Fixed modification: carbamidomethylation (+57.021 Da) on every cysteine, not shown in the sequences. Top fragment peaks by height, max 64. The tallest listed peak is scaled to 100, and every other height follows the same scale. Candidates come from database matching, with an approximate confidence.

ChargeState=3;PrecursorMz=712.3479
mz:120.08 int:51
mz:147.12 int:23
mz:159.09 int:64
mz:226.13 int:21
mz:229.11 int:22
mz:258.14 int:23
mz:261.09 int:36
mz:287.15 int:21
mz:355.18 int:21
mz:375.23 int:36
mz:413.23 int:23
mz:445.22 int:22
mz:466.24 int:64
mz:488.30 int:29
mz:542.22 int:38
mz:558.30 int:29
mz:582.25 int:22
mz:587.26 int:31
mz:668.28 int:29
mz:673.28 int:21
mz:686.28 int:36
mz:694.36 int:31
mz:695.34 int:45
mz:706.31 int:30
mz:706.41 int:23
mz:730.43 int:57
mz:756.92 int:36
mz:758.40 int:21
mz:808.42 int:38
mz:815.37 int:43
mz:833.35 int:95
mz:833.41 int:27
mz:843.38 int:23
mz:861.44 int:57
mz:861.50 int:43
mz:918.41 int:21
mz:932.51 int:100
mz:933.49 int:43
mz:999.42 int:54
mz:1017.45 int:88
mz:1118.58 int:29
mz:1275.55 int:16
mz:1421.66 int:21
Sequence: VPTWSDFPSWAMELLVEK (90%)
Modified residues: none | Chemical formula: C101H147N21O28S | Precursor mass error: -10.6 ppm | Matched intensity: 33% | Cleavages seen: 5 of 17 | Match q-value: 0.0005 | Protein's organism: Homo sapiens | Precursor neutral mass: 2134.022 Da | Stretches of unproven order: V1-S9, A11-M12, E13-L14, V16-K18
Peaks accounted for:
mz:120.08 int:51 ion:unknown
mz:147.12 int:23 ion:unknown
mz:159.09 int:64 ion:imm. W
mz:226.13 int:21 ion:unknown
mz:229.11 int:22 ion:unknown
mz:258.14 int:23 ion:y2-H2O+
mz:261.09 int:36 ion:unknown
mz:287.15 int:21 ion:unknown
mz:355.18 int:21 ion:unknown
mz:375.23 int:36 ion:y3+
mz:413.23 int:23 ion:unknown
mz:445.22 int:22 ion:unknown
mz:466.24 int:64 ion:b4-H2O+
mz:488.30 int:29 ion:y4+
mz:542.22 int:38 ion:unknown
mz:558.30 int:29 ion:unknown
mz:582.25 int:22 ion:unknown
mz:587.26 int:31 ion:unknown
mz:668.28 int:29 ion:unknown
mz:673.28 int:21 ion:unknown
mz:686.28 int:36 ion:unknown
mz:694.36 int:31 ion:unknown
mz:695.34 int:45 ion:unknown
mz:706.31 int:30 ion:unknown
mz:706.41 int:23 ion:unknown
mz:730.43 int:57 ion:y6+
mz:756.92 int:36 ion:unknown
mz:758.40 int:21 ion:unknown
mz:808.42 int:38 ion:unknown
mz:815.37 int:43 ion:b7-H2O+
mz:833.35 int:95 ion:unknown
mz:833.41 int:27 ion:unknown
mz:843.38 int:23 ion:unknown
mz:861.44 int:57 ion:unknown
mz:861.50 int:43 ion:unknown
mz:918.41 int:21 ion:unknown
mz:932.51 int:100 ion:y8+
mz:933.49 int:43 ion:unknown
mz:999.42 int:54 ion:unknown
mz:1017.45 int:88 ion:b9+
mz:1118.58 int:29 ion:y9+
mz:1275.55 int:16 ion:unknown
mz:1421.66 int:21 ion:unknown

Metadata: Source organism: Homo sapiens. One-shot shotgun proteome profiling of a human induced pluripotent stem cell line without prefractionation, using a long monolithic silica C18 capillary column and a long gradient. Measurements were made in triplicate to build a customised protein database. Recorded for this sample: strain: 201B7 induced pluripotent stem cell line (passage 32); material: cell lysate tryptic digest. Peptides were produced with trypsin as the protease. The instrument used was TripleTOF 5600.